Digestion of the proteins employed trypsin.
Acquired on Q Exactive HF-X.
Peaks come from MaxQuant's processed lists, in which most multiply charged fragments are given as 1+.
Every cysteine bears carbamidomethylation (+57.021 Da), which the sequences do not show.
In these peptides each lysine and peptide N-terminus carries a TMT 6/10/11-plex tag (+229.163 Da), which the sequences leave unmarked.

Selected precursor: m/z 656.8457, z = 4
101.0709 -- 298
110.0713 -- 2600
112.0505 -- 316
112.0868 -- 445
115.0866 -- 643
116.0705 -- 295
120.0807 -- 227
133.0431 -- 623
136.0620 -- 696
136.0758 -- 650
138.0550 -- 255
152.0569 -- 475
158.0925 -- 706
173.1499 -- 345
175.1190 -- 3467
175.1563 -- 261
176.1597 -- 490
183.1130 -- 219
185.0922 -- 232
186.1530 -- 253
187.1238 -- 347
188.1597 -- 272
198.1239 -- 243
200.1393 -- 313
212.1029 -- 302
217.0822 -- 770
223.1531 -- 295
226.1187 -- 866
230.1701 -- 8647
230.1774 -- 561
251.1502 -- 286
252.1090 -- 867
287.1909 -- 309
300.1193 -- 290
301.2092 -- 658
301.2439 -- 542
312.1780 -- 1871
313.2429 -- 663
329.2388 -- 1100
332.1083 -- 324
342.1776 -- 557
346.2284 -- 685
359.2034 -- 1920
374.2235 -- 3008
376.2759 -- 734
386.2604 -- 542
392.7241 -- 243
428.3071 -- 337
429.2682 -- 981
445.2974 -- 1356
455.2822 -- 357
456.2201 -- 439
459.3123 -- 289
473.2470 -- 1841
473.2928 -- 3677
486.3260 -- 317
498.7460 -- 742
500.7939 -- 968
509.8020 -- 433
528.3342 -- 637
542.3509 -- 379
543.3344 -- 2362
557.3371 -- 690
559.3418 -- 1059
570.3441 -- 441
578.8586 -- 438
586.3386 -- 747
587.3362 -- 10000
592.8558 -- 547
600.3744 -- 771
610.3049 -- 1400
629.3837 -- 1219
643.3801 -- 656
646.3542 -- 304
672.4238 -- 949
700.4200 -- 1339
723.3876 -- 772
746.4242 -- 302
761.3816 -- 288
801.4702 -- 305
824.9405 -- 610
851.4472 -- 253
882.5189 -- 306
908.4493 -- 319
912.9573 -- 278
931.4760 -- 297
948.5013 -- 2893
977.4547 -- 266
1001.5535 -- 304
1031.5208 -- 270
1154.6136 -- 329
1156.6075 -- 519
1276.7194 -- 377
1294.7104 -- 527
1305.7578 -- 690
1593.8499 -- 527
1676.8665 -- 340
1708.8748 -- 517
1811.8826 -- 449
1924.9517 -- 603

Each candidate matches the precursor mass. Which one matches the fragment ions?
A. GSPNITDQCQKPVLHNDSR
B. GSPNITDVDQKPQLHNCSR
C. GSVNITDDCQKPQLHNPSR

GSVNITDDCQKPQLHNPSR (C). Matched b and y ions stand at 3 for A, 3 for B and 19 for C.

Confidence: almost certain
Fragment matches:
ion	m/z
b4+	587.34
tag ion	230.17
b3+	473.29
y1+	175.12
b2+	374.22
y8+	948.50
Imm-H	110.07
y3+	359.20
y4+	473.25
y5+	610.30
a3+	445.30
b5+	700.42
a4+	559.34
a5+	672.42
int HN	252.11
int PQ	226.12
y6+	723.39
int TD	217.08
y1-NH3+	158.09
y9+	1305.76
a2+	346.23
Imm-C(cam)	133.04
y14+	1924.95
y3-NH3+	342.18
y11+	1593.85
y12+	1708.87
Imm-R-NH3	112.09
y4-NH3+	456.22
b3-H2O+	455.28
b11+	1676.87
int TDD	332.11
int QK	486.33
b1+	287.19
b6+	801.47
int CQK	646.35
int NP	212.10
Imm-Q	101.07
y8-NH3+	931.48
int LH-CO	223.15
int DCQK	761.38
int LH	251.15
b8+	1031.52
y7+	851.45
int PQ-CO	198.12
int PS	185.09